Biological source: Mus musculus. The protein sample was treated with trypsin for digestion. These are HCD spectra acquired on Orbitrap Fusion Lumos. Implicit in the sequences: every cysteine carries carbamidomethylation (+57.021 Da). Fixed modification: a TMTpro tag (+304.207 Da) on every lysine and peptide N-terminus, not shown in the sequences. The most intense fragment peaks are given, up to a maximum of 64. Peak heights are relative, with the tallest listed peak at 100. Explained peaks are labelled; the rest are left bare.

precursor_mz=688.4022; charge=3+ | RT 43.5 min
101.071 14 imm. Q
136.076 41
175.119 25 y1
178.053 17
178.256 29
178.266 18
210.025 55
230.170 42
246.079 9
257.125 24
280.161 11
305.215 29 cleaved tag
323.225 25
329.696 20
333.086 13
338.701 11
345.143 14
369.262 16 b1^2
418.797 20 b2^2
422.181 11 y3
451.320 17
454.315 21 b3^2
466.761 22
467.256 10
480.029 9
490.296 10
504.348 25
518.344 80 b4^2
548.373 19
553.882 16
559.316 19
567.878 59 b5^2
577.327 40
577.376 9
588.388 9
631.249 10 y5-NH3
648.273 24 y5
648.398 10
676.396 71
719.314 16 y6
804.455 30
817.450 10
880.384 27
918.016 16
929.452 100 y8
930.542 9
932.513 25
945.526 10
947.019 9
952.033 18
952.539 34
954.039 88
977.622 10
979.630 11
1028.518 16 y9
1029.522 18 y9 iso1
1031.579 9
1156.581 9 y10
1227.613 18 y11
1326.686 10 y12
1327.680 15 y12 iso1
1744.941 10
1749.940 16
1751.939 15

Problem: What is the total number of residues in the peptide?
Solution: It has 13 residues.

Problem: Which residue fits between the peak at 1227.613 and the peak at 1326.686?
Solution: The separation is 99.073, consistent with valine (V) at residue mass 99.068.

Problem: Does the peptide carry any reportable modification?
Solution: Negative.

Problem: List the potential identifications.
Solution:
1) KVAQVPLAPECSR | 99%

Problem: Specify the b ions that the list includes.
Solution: b1, b2, b3, b4 and b5.

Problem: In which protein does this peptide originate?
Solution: Glypican-1 (Gpc1, Q9QZF2), residues 235 to 247.

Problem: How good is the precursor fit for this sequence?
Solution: Expected m/z 688.4024; deviation -0.3 ppm.